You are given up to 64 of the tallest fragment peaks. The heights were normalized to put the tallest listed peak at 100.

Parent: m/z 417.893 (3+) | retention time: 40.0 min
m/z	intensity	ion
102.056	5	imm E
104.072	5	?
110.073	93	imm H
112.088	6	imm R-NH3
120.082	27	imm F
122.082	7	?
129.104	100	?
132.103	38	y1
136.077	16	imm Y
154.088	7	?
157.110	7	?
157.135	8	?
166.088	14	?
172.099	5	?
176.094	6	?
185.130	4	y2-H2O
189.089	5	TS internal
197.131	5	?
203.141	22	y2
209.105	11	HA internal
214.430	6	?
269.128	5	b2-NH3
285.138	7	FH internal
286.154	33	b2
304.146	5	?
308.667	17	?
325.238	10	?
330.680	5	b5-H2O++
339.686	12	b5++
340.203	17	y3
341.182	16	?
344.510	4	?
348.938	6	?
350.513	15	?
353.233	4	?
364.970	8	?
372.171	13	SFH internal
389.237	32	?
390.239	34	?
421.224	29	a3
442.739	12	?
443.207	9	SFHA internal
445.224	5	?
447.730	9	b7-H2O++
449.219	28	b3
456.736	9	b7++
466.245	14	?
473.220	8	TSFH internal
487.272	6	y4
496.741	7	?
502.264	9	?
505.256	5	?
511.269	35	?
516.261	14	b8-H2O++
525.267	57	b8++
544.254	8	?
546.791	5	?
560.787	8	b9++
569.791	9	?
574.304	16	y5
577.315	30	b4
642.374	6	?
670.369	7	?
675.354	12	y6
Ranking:
- REYKTSFHAL (prob. 99%)
Modifications: none | Formula: C57H86N16O16 | Calculated monoisotopic mass: 1250.6408 Da | Explained intensity: 56% | Protein match: Mitochondrial 2-oxoglutarate/malate carrier protein (SLC25A11, Q02978) | Taxon: Homo sapiens

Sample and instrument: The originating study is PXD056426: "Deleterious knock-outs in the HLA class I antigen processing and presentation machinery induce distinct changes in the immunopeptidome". The sample comes from Homo sapiens. Sample details: strain: HAP1; material: cultured cells; extract: HLA class I immunopeptides (W6/32 immunoprecipitation). Measurement was carried out with no protease digestion. Mass spectrometer: Q Exactive HF. Fragmentation method: HCD.